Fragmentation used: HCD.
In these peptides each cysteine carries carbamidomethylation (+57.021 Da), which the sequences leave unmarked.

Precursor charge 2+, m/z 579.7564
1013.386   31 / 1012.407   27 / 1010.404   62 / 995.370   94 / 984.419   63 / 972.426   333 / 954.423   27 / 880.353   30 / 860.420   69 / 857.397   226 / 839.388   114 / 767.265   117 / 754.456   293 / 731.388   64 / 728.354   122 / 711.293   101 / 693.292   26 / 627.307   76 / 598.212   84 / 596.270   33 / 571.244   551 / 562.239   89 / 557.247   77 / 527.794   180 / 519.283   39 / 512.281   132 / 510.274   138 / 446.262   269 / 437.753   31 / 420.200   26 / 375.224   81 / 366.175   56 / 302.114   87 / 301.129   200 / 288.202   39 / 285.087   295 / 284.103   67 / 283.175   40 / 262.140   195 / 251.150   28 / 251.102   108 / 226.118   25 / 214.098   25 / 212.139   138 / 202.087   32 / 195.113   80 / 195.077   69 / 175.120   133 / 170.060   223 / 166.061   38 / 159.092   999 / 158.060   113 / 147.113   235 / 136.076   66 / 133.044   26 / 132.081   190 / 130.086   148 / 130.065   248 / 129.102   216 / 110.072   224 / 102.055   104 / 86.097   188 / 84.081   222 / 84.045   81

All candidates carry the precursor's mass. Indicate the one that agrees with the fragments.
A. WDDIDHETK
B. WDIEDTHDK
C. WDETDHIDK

Best fit: C
Matched ions (b and y): 5 for A, 6 for B and 10 for C.

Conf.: 99%
Assigned peaks: 84.045 is imm. E-H2O, 84.081 is imm. K-NH3, 86.097 is imm. L/I, 102.055 is imm. E, 110.072 is imm. H, 129.102 is y1-H2O, 130.086 is y1-NH3, 147.113 is y1, 159.092 is imm. W, 251.150 is int HI, 262.140 is y2, 284.103 is b2-H2O, 302.114 is b2, 366.175 is int DHI, 375.224 is y3, 420.200 is y7-H2O^2+, 512.281 is y4, 571.244 is p-NH3^2+, 627.307 is y5, 728.354 is y6, 839.388 is y7-H2O, 857.397 is y7, 954.423 is y8-H2O, 972.426 is y8, 1012.407 is b8